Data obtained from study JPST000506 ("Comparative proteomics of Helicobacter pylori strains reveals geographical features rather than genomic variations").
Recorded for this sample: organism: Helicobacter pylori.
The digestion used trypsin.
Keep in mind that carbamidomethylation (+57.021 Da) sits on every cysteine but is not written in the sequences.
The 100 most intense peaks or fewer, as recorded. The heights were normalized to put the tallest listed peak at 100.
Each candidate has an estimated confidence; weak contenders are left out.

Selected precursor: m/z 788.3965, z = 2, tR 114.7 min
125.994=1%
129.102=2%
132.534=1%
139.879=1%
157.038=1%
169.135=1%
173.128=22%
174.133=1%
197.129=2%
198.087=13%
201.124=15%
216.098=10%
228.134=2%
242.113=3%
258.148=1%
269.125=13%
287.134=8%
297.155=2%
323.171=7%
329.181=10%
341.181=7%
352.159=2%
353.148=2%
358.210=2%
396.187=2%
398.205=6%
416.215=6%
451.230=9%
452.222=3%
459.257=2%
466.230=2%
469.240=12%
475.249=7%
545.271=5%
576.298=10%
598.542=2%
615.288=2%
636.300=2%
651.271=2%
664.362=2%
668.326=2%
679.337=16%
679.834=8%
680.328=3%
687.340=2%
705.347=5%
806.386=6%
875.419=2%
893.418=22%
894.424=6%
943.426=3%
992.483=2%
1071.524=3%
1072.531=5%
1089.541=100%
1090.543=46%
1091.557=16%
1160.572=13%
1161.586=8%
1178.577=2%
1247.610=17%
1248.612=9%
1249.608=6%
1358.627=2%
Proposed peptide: TVQSAPVSTETAQEK, near certain, 99%
Intensity explained: 81%; Cleavages seen: 10 of 14; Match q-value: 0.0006; Precursor neutral mass: 1574.778 Da
Assigned peaks:
m/z 1089.541: y10
m/z 1090.543: y10 isotope
m/z 893.418: y8
m/z 173.128: a2
m/z 1247.610: y12
m/z 679.337: y13-H2O++
m/z 201.124: b2
m/z 269.125: int(QSA-H2O)
m/z 1160.572: y11
m/z 198.087: int(QS-H2O)
m/z 469.240: b5-H2O
m/z 216.098: int(QS)
m/z 329.181: b3
m/z 576.298: y5
m/z 1248.612: y12 isotope
m/z 287.134: int(QSA)
m/z 679.834: y13-H2O++ isotope
m/z 475.249: y4
m/z 416.215: b4
m/z 398.205: b4-H2O
m/z 1249.608: y12 2nd isotope
m/z 806.386: y7
m/z 894.424: y8 isotope
m/z 545.271: y10++
m/z 705.347: y6
m/z 1071.524: y10-H2O
m/z 1358.627: y13-NH3
m/z 992.483: y9
m/z 129.102: y1-H2O
m/z 228.134: int(VQ)
m/z 875.419: y8-H2O
m/z 197.129: int(PV)
m/z 174.133: a2 isotope
m/z 258.148: y2-H2O